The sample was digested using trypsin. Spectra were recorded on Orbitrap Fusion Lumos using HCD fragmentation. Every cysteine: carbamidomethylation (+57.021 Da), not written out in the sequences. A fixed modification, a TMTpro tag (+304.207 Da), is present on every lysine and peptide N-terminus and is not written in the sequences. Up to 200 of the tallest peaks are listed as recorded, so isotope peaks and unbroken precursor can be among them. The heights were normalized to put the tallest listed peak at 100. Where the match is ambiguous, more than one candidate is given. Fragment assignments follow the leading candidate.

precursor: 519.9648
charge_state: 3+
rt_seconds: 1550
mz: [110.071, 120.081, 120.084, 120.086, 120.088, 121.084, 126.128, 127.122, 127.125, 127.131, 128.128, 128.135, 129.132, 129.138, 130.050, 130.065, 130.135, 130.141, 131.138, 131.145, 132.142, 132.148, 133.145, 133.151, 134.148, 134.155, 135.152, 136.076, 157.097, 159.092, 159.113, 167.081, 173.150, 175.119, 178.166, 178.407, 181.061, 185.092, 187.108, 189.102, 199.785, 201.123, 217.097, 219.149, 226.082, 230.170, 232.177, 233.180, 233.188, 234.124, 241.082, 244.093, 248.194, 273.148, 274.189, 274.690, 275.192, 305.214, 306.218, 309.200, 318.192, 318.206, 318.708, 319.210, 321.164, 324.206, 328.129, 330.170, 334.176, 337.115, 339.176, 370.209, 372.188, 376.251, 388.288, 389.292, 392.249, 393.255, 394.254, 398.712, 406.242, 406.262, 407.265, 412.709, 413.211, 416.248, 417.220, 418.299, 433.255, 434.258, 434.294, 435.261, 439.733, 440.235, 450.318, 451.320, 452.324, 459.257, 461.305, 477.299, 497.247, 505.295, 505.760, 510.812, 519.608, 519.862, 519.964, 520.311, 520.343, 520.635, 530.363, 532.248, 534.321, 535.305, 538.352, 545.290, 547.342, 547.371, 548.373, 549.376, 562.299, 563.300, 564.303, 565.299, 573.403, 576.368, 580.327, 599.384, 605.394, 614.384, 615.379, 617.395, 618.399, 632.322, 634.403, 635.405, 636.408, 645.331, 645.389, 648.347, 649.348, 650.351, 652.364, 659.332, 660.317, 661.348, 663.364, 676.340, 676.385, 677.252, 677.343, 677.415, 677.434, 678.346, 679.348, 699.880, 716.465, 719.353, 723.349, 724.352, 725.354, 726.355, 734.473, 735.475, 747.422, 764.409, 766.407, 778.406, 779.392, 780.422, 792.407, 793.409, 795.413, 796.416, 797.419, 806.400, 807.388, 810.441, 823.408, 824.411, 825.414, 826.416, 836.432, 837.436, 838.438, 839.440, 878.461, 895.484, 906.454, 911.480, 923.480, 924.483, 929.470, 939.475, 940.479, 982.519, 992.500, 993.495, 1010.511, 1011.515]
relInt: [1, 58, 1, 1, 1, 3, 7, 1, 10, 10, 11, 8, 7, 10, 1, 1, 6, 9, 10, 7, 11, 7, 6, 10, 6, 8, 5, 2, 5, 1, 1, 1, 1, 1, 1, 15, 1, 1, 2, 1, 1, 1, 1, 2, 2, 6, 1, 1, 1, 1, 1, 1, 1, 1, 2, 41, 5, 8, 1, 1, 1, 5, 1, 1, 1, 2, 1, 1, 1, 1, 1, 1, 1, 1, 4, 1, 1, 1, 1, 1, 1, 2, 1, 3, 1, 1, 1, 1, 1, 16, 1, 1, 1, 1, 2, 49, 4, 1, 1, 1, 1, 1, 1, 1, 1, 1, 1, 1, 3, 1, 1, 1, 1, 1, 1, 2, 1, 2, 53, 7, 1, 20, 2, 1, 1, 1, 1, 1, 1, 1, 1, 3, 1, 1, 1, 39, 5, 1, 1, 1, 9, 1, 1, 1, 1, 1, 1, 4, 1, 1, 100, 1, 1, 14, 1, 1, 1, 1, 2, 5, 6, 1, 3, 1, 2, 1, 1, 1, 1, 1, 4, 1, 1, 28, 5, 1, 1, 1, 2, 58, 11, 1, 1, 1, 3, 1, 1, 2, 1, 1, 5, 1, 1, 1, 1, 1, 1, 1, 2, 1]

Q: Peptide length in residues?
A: Peptide length = 8 residues.

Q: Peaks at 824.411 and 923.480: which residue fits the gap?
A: The peaks are 99.069 apart, matching valine (V) with residue mass 99.068.

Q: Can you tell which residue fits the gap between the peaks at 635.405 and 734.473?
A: It works out to 99.068, which fits valine (V) (residue mass 99.068).

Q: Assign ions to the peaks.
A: 451.320 y(1), 548.373 y(2), 274.690 y(2)++, 635.405 y(3), 318.206 y(3)++, 734.473 y(4), 434.258 b(1), 563.300 b(2), 677.343 b(3), 824.411 b(4), 923.480 b(5), 1010.511 b(6), 434.294 y(1)-NH3, 530.363 y(2)-H2O, 617.395 y(3)-H2O, 309.200 y(3)-H2O++, 716.465 y(4)-H2O, 545.290 b(2)-H2O, 659.332 b(3)-H2O, 660.317 b(3)-NH3, 806.400 b(4)-H2O, 807.388 b(4)-NH3, 906.454 b(5)-NH3, 992.500 b(6)-H2O, 406.262 a(1), 535.305 a(2), 649.348 a(3), 796.416 a(4), 895.484 a(5), 982.519 a(6), 519.964 precursor+++, 157.097 internal SP-CO, 159.113 internal VS-CO, 167.081 internal SP-H2O, 185.092 internal SP, 187.108 internal VS, 226.082 internal EN-H2O, 244.093 internal EN, 334.176 internal FVS, 120.081 immonium F, 305.214 intact tag, 126.128 reporter, 127.122 reporter, 127.125 reporter, 127.131 reporter, 128.128 reporter, 128.135 reporter, 129.132 reporter, 129.138 reporter, 130.135 reporter, 130.141 reporter, 131.138 reporter, 131.145 reporter, 132.142 reporter, 132.148 reporter, 133.145 reporter, 133.151 reporter, 134.148 reporter, 134.155 reporter, 135.152 reporter, 275.192 y(2)++ 13C, 306.218 intact tag 13C, 318.708 y(3)++ 13C, 407.265 a(1) 13C, 435.261 b(1) 13C, 452.324 y(1) 13C, 549.376 y(2) 13C, 564.303 b(2) 13C, 618.399 y(3)-H2O 13C, 636.408 y(3) 13C, 650.351 a(3) 13C, 678.346 b(3) 13C, 679.348 b(3) 13C2, 735.475 y(4) 13C, 797.419 a(4) 13C, 825.414 b(4) 13C, 826.416 b(4) 13C2, 924.483 b(5) 13C, 993.495 b(6)-H2O 13C, 1011.515 b(6) 13C

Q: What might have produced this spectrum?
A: {"EENFVSPK": "99%"}

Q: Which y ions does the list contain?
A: y1, y2, y3 and y4.